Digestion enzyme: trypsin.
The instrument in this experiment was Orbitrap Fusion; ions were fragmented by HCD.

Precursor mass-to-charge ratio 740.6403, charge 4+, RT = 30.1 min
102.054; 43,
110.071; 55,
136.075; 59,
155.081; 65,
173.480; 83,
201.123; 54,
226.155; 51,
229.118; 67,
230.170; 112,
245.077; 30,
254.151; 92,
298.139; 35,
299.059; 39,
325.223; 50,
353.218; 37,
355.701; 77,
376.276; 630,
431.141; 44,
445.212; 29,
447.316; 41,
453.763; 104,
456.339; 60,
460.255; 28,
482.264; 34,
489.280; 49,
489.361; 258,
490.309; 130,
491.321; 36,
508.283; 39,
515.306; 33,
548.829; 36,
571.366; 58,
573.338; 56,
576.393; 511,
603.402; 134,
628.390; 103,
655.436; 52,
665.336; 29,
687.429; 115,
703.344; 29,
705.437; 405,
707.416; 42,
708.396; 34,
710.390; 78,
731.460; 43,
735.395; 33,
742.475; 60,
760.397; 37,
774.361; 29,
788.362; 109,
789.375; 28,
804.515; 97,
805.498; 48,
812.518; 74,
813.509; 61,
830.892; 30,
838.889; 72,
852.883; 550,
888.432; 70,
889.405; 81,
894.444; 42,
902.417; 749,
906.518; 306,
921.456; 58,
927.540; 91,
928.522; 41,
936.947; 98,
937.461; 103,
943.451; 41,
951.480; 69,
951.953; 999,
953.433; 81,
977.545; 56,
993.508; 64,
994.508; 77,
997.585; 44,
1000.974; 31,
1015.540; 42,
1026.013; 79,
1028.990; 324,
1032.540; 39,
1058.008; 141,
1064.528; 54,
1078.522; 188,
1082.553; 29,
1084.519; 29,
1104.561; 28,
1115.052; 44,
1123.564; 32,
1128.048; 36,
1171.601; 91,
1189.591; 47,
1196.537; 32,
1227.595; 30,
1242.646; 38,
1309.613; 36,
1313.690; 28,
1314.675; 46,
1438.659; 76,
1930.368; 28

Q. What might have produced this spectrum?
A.
1. (tmt)-ENTEGEYSGLEHEVVPGVVESLK(tmt) (prob. 99%)

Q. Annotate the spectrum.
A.
  102.054 imm. E
  110.071 imm. H
  136.075 imm. Y
  155.081 PG internal
  201.123 SL internal
  229.118 EV internal
  230.170 cleaved tag
  254.151 VPG internal
  353.218 y4^2
  376.276 y1
  482.264 PGVVE internal
  489.361 y2
  576.393 y3
  628.390 y10^2
  687.429 y4-H2O
  703.344 b4
  705.437 y4
  788.362 b12^2
  852.883 b13^2
  889.405 b6
  902.417 b14^2
  951.953 b15^2
  1028.990 b17^2
  1078.522 b18^2
  1128.048 b19^2
  1196.537 b9
  1309.613 b10
  1438.659 b11
Further peaks fit a co-eluting peptide: (tmt)-ALLQLDNVEVTQSGQAFR, charge 3, m/z 740.07; its peaks: b4 655.436, y6 665.336, y8 894.444, y9 993.508, b7 997.585